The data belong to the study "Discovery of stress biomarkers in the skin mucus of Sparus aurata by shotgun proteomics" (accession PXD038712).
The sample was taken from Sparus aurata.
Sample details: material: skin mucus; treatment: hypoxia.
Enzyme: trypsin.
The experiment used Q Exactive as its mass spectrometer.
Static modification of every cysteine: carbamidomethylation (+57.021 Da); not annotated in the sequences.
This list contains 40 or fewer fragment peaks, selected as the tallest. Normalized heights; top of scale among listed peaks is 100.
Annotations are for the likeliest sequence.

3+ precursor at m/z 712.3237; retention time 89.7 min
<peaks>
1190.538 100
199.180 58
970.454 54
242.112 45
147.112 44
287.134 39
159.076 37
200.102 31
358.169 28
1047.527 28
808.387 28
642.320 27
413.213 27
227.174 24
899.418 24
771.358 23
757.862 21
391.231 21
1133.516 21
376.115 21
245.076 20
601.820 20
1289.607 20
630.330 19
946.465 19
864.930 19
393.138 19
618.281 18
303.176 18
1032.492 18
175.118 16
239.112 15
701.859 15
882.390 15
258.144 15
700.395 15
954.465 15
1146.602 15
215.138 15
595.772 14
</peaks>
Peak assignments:
* 147.112 = y1
* 159.076 = b2
* 200.102 = internal AQ
* 245.076 = internal ED
* 258.144 = y2-H2O
* 287.134 = b3
* 358.169 = b4
* 376.115 = internal EDM
* 413.213 = y3
* 595.772 = y10 2+
* 642.320 = y5
* 771.358 = y6
* 882.390 = y7-NH3
* 899.418 = y7
* 970.454 = y8
* 1133.516 = y9
* 1190.538 = y10
* 1289.607 = y11
Call: SAQAIEDMVGYAQETQHEK
Reliability: 90%
Modified residues: none | Theoretical neutral mass: 2133.9637 Da | Share of listed intensity explained: 54% | Backbone bonds with an ion: 12 of 18 | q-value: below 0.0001 | Protein's organism: Sparus aurata | Measured neutral mass: 2133.949 Da | Order not fixed by the main ion series: S1-A2, I5-M8, T15-Q16, H17-E18